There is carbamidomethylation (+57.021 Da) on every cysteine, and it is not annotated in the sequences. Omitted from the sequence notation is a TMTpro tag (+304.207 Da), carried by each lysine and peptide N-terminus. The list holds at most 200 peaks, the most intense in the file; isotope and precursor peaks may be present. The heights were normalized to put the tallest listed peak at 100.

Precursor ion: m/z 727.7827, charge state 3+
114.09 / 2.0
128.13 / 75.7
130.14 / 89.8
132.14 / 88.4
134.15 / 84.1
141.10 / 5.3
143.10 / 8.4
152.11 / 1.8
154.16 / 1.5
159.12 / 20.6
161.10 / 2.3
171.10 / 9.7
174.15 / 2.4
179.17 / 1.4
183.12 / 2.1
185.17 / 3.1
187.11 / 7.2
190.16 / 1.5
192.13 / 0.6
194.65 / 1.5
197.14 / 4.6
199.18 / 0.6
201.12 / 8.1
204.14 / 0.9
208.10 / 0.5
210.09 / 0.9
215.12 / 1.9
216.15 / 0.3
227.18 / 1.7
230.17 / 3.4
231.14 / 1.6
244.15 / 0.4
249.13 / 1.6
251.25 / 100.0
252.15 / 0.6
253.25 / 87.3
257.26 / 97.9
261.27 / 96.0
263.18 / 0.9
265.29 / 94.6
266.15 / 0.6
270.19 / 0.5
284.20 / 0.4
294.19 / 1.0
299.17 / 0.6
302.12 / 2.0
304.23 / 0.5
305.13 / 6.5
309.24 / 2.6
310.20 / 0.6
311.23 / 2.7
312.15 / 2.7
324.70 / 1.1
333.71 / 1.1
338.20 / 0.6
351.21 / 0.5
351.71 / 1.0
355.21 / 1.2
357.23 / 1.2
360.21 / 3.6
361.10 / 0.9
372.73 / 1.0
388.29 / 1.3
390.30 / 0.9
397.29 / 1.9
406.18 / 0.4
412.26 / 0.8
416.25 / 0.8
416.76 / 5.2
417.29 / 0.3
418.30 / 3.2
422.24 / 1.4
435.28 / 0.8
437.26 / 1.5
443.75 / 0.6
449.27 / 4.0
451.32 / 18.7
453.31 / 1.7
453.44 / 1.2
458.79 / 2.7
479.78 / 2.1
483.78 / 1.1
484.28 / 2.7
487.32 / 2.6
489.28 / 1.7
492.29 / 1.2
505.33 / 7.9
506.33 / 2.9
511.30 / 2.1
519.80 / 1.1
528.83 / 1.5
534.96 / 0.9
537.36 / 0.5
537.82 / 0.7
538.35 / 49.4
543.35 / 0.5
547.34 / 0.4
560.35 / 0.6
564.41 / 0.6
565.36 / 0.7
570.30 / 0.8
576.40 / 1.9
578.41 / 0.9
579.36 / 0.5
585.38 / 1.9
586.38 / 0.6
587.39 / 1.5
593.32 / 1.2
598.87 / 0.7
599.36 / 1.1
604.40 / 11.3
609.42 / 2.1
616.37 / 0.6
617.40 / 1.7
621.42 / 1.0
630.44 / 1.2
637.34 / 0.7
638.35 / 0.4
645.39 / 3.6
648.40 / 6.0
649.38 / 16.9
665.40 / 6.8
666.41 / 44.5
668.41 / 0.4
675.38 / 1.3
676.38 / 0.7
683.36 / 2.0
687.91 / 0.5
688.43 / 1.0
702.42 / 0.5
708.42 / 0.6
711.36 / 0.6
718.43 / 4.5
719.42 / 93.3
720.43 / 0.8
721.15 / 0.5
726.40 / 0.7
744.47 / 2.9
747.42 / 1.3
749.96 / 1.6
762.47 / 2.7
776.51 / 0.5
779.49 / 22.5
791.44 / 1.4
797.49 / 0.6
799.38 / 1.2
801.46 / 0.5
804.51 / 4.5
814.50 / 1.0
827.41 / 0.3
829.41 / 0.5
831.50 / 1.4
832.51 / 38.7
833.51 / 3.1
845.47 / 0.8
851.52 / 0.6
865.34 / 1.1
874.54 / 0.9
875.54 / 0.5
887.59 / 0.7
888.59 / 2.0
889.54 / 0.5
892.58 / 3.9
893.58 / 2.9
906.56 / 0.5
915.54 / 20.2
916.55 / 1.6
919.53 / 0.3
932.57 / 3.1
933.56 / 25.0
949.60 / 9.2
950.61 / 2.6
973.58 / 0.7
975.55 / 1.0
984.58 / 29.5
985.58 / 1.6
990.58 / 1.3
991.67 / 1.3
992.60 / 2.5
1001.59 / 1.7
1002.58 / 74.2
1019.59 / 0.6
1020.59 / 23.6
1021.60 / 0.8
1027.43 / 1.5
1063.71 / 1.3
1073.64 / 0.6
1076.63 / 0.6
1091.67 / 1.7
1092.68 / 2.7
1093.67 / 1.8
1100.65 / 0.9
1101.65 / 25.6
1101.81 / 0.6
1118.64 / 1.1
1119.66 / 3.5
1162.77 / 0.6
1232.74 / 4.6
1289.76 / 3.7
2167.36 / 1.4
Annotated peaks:
mz,ion
128.13,reporter ion
130.14,reporter ion
132.14,reporter ion
134.15,reporter ion
324.70,y3-H2O(2+)
333.71,y3(2+)
390.30,a1
418.30,b1
451.32,y1
487.32,b2-H2O
505.33,b2
506.33,b2 iso1
538.35,y2
576.40,a3
604.40,b3
648.40,y3-H2O
649.38,y3-NH3
666.41,y3
719.42,b4
720.43,b4 iso1
762.47,y4-NH3
779.49,y4
804.51,a5
814.50,b5-H2O
832.51,b5
833.51,b5 iso1
892.58,y5
893.58,y5 iso1
915.54,b6-H2O
932.57,y6-NH3
933.56,b6
949.60,y6
1002.58,b7-H2O
1020.59,b7
1101.65,b8-H2O
1119.66,b8
1232.74,b9
1289.76,b10
Possible peptides:
1. LSVDLTSVLGLLQSK 0.99
Modifications: only the fixed ones
Calculated monoisotopic mass: 2180.3277 Da
Precursor mass error: -0.7 ppm
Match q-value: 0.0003
Residues whose order the peaks leave open: none

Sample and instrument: Material from Cricetulus griseus was analysed. Proteolytic enzyme: trypsin. The peptides were measured on timsTOF Pro.